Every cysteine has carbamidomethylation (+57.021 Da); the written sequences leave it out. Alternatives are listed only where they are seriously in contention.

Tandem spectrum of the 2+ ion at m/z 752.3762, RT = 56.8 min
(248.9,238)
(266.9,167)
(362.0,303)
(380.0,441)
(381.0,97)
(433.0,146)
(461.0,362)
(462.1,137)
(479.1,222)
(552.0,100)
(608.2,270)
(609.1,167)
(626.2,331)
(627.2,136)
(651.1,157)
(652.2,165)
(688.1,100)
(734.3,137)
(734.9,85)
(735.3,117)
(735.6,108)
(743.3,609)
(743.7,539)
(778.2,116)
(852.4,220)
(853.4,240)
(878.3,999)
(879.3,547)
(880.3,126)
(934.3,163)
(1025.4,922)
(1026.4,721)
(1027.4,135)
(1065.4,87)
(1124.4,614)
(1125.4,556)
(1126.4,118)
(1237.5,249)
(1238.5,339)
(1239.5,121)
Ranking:
- EHIVFPEINYDK (secure)
Mods: none
Molecular formula: C70H102N16O21
Monoisotopic mass: 1502.7405 Da
Error: -1.8 ppm
Explained intensity: 68%
Bond coverage: 5 of 11
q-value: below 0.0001
Neutral mass: 1502.738 Da
Residues the ladder does not order: E1-H2, P6-E7, I8-K12
Identified fragments:
(248.9,238) (b2-H2O)
(266.9,167) (b2)
(362.0,303) (b3-H2O)
(380.0,441) (b3)
(381.0,97) (b3 13C)
(433.0,146) (?)
(461.0,362) (b4-H2O)
(462.1,137) (b4-H2O 13C)
(479.1,222) (b4)
(552.0,100) (?)
(608.2,270) (b5-H2O)
(609.1,167) (?)
(626.2,331) (b5)
(627.2,136) (b5 13C)
(651.1,157) (?)
(652.2,165) (y5)
(688.1,100) (?)
(734.3,137) (?)
(734.9,85) (?)
(735.3,117) (?)
(735.6,108) (?)
(743.3,609) (precursor-H2O++)
(743.7,539) (?)
(778.2,116) (?)
(852.4,220) (b7)
(853.4,240) (?)
(878.3,999) (y7)
(879.3,547) (y7 13C)
(880.3,126) (?)
(934.3,163) (?)
(1025.4,922) (y8)
(1026.4,721) (y8 13C)
(1027.4,135) (?)
(1065.4,87) (?)
(1124.4,614) (y9)
(1125.4,556) (?)
(1126.4,118) (?)
(1237.5,249) (y10)
(1238.5,339) (?)
(1239.5,121) (?)

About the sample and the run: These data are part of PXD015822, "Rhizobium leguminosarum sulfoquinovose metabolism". The sample was obtained from Rhizobium cf. leguminosarum. The sample: material: whole cell lysate; treatment: sulfoquinovose. enzyme=trypsin. Acquisition: CID on LTQ Orbitrap Elite. Fragment m/z values are accurate only to about 0.5.